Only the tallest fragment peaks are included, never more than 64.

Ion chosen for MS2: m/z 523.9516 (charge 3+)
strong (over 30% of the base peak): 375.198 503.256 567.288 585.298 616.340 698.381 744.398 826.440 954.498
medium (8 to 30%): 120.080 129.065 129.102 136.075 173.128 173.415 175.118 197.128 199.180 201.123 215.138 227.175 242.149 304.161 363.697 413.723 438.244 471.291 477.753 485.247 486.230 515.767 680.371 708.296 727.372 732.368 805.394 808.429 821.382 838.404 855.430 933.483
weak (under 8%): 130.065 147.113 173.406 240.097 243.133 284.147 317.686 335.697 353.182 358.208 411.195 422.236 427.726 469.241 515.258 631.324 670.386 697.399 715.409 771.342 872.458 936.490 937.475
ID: EGRLELQQLQAER [very strong]
Theoretical neutral mass: 1568.8271 Da | Error: +3.8 ppm | Intensity explained: 70% | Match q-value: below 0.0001 | Taxon: Homo sapiens | Order taken from the database: E1-E5
Identified fragments: 175.118 y_1 | 215.138 internal LE-CO | 242.149 internal LQ | 243.133 internal LE | 284.147 b_5-H2O++ | 304.161 y_2 | 363.697 y_6-H2O++ | 375.198 y_3 | 413.723 b_7++ | 427.726 y_7-H2O++ | 438.244 b_4-H2O | 469.241 b_8-NH3++ | 477.753 b_8++ | 485.247 y_4-H2O | 486.230 y_4-NH3 | 503.256 y_4 | 567.288 b_5-H2O | 585.298 b_5 | 616.340 y_5 | 670.386 a_6 | 680.371 b_6-H2O | 698.381 b_6 | 727.372 y_6-NH3 | 744.398 y_6 | 808.429 b_7-H2O | 826.440 b_7 | 855.430 y_7-NH3 | 872.458 y_7 | 936.490 b_8-H2O | 937.475 b_8-NH3 | 954.498 b_8

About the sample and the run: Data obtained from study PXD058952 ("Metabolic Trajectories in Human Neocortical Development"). Sampled organism(s): Homo sapiens. The proteins underwent trypsin digestion. Fragmentation: HCD; instrument: Orbitrap Fusion.